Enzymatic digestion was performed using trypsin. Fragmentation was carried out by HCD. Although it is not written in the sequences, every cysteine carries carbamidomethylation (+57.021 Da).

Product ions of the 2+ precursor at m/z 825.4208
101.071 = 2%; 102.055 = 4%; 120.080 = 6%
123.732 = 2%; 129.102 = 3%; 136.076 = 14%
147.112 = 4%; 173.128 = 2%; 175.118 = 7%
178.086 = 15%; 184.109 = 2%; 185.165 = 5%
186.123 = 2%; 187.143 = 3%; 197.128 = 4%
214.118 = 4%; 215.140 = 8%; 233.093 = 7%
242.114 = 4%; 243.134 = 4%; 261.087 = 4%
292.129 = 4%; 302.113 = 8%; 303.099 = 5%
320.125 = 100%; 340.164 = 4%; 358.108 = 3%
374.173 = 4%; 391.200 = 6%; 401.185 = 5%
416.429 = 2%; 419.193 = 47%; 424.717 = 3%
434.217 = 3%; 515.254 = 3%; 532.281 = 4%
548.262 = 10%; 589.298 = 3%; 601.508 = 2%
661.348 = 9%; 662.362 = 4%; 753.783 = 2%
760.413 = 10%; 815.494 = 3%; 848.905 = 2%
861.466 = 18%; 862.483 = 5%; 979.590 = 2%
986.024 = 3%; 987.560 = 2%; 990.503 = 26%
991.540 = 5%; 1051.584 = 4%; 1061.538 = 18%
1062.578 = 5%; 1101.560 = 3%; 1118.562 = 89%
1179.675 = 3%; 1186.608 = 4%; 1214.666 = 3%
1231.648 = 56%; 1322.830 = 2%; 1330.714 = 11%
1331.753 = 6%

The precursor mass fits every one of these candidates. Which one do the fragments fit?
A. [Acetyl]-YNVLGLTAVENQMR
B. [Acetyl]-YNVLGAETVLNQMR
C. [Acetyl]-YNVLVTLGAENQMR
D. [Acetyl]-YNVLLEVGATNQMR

Answer: B ([Acetyl]-YNVLGAETVLNQMR).

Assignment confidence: 99%
Matched peaks:
y1 +R: 175.118
y3 +QM: 434.217
y4 +N: 548.262
y5 +L: 661.348
y6 +V: 760.413
y7 +T: 861.466
y8 +E: 990.503
y9 +A: 1061.538
y10 +G: 1118.562
y11 +L: 1231.648
y12 +V: 1330.714
b2 +[Acetyl]-YN: 320.125
b3 +V: 419.193
b4 +L: 532.281
b5 +G: 589.298
b2-H2O: 302.113
b2-NH3: 303.099
b3-H2O: 401.185
b4-NH3: 515.254
a1: 178.086
a2: 292.129
a3: 391.200
int(NV-CO): 186.123
int(NV): 214.118
immonium Q: 101.071
immonium E: 102.055
immonium Y: 136.076